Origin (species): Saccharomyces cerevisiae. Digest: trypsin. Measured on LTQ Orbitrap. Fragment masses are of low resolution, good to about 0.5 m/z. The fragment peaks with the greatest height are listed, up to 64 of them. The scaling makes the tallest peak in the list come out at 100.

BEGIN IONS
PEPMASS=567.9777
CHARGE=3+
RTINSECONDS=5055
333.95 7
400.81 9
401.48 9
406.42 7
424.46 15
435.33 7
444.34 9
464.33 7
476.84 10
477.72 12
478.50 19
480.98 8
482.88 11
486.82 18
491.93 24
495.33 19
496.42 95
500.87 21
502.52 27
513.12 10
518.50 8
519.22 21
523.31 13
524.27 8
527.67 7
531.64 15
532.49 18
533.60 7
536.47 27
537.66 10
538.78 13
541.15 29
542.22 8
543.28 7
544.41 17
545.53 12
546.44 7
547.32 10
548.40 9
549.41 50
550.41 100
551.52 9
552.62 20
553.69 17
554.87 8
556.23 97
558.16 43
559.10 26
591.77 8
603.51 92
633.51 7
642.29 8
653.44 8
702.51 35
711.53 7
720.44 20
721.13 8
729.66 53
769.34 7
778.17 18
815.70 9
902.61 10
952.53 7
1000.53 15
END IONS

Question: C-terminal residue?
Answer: Residue: arginine (R).

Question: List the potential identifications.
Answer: FPTTSHESLVTTLLR (prob. 0.99)

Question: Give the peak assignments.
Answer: y3 +LLR 401.48; y4 +T 502.52; y5 +T 603.51; y6 +V 702.51; y7 +L 815.70; y8 +S 902.61; y13 2+ 729.66; y14 2+ +P 778.17; y14 3+ 519.22; b7 2+ 400.81; b8 2+ +S 444.34; b9 +L 1000.53; b9 2+ 500.87; b10 2+ +V 550.41; b6-H2O 653.44; b8-H2O 2+ 435.33